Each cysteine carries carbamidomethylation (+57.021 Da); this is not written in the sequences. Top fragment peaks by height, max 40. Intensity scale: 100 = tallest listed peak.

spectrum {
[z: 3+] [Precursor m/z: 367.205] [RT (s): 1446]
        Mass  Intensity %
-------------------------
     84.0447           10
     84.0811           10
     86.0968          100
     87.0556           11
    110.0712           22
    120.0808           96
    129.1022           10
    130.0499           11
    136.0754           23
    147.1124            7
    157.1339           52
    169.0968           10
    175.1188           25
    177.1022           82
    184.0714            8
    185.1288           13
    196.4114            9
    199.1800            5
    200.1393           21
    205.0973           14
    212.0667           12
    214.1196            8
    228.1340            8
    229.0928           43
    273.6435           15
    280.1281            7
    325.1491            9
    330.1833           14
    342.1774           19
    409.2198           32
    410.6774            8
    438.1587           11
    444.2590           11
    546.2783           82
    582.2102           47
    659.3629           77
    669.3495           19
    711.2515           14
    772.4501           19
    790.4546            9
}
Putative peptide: VNNIIHSFR, probability 99%
Mods: none | Theoretical neutral mass: 1098.5934 Da | Matched intensity: 59% | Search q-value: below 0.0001 | Organism: Sordaria macrospora | Measured neutral mass: 1098.593 Da | Order not fixed by the main ion series: V1-N2, S7-F8
Assigned peaks: 175.1188 -> y1, 409.2198 -> y3, 546.2783 -> y4, 273.6435 -> y4(2+), 659.3629 -> y5, 330.1833 -> y5(2+), 772.4501 -> y6, 214.1196 -> b2, 200.1393 -> int(NI-28), 228.1340 -> int(NI), 229.0928 -> int(NN), 342.1774 -> int(NNI), 86.0968 -> immonium L/I, 87.0556 -> immonium N, 110.0712 -> immonium H, 120.0808 -> immonium F

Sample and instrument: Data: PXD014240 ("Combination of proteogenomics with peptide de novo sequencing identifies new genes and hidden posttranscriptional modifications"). Biological source: Sordaria macrospora. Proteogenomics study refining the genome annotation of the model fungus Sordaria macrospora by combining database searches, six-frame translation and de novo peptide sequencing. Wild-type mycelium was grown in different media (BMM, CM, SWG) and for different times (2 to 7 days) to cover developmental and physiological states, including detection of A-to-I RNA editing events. Sample conditions: strain: R19027 (wild type); genotype: wild type; genome: PRJNA391581; material: mycelium; time: 7 days; medium: BMM liquid medium; method: trypsin digestion, pH 8. The enzyme used for digestion was trypsin.